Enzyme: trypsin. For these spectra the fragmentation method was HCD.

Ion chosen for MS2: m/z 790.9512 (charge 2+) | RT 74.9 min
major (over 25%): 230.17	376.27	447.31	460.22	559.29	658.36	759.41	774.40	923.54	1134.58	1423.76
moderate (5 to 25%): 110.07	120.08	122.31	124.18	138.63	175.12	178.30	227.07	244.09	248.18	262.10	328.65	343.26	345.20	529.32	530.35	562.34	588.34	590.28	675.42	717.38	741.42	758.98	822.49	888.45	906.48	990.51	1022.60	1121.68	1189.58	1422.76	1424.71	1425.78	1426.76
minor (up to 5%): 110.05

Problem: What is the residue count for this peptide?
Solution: Its length is 10 residues.

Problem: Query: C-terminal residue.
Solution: K, that is, lysine.

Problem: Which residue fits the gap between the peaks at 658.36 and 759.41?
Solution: Here the gap is 101.05, a match for threonine (T) with its residue mass of 101.05.

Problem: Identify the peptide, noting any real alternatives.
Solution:
1) [TMT6plex]-DDVVTFIDAK[TMT6plex] (prob. 99%)

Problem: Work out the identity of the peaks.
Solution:
mz,ion
120.08,immonium F
230.17,tag ion
345.20,b1
376.27,y1
447.31,y2
460.22,b2
559.29,b3
562.34,y3
658.36,b4
675.42,y4
759.41,b5
822.49,y5
906.48,b6
923.54,y6
1022.60,y7
1121.68,y8
1134.58,b8